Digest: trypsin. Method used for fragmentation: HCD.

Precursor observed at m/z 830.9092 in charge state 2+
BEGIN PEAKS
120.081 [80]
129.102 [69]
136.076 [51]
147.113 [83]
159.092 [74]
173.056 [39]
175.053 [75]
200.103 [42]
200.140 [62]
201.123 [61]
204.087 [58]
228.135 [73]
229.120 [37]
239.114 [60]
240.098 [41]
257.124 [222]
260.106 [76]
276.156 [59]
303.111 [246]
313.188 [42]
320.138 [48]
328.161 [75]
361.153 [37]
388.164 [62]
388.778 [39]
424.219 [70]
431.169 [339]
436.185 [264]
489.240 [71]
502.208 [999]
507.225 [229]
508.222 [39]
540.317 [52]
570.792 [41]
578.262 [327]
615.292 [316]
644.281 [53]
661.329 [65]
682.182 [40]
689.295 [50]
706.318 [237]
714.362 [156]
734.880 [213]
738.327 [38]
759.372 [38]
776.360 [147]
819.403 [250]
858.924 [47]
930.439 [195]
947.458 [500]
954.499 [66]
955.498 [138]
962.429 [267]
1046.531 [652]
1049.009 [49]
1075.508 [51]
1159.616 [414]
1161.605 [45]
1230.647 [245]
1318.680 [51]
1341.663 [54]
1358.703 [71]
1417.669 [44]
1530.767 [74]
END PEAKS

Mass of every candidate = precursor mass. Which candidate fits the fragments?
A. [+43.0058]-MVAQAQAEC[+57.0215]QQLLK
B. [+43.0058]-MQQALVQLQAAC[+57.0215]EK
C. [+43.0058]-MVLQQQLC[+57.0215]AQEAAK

Answer: B ([+43.0058]-MQQALVQLQAAC[+57.0215]EK).

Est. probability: 99%
Fragment ions:
  147.113 y(1)
  276.156 y(2)
  436.185 y(3)
  507.225 y(4)
  578.262 y(5)
  706.318 y(6)
  819.403 y(7)
  947.458 y(8)
  1046.531 y(9)
  1159.616 y(10)
  1230.647 y(11)
  1358.703 y(12)
  175.053 b(1)
  303.111 b(2)
  431.169 b(3)
  502.208 b(4)
  615.292 b(5)
  714.362 b(6)
  955.498 b(8)
  129.102 y(1)-H2O
  689.295 y(6)-NH3
  930.439 y(8)-NH3
  1341.663 y(12)-NH3
  734.880 y(13)-H2O++
  200.103 int(QA)
  200.140 int(VQ-CO)
  228.135 int(VQ)
  257.124 int(QQ)
  313.188 int(QAL)
  328.161 int(QQA)